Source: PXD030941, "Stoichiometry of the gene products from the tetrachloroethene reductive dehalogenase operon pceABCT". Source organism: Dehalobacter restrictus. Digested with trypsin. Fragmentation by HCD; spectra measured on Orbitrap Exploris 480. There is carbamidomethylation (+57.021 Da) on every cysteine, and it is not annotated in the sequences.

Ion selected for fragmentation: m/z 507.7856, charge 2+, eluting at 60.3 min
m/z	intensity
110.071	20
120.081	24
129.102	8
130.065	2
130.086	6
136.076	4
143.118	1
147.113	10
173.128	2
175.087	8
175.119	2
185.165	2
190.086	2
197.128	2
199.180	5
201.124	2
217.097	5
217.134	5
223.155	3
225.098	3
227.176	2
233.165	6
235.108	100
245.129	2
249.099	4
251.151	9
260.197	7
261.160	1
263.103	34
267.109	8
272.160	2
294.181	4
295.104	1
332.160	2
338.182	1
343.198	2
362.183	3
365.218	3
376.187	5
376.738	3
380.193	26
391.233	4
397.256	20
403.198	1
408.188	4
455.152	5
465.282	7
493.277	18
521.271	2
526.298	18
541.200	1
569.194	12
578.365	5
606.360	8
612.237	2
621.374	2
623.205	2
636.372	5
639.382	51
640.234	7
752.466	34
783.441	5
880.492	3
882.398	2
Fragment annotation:
147.113 y1 +K
260.197 y2 +L
397.256 y3 +H
526.298 y4 +E
639.382 y5 +L
752.466 y6 +I
376.738 y6(2+)
263.103 b2 +DF
376.187 b3 +I
129.102 y1-H2O
130.086 y1-NH3
621.374 y5-H2O
235.108 a2
199.180 internal-IL-CO
223.155 internal-HL-CO
227.176 internal-IL
233.165 internal-FI-CO
249.099 internal-EH-H2O
251.151 internal-HL
261.160 internal-FI
267.109 internal-EH
362.183 internal-LEH-H2O
380.193 internal-LEH
493.277 internal-ILEH
110.071 imm(H)
120.081 imm(F)
Best candidate: DFILEHLK
Est. probability: 99%
Lower-ranked matches: none
Calculated mass: 1013.5546 Da | Mass error: +2.0 ppm | Share of listed intensity explained: 76% | Bond coverage: 6 of 7 | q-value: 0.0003 | Protein match: M20/M25/M40 family metallo-hydrolase (GQ588_07565, A0A857DGQ9) | Taxon: Dehalobacter restrictus
Likely also present: HSDDNAPFSALAFK/3 at m/z 507.24, with b2 225.098, y2 294.181, y3 365.218, b4 455.152, b5 569.194, y6 636.372, b6 640.234, y7 783.441, y8 880.492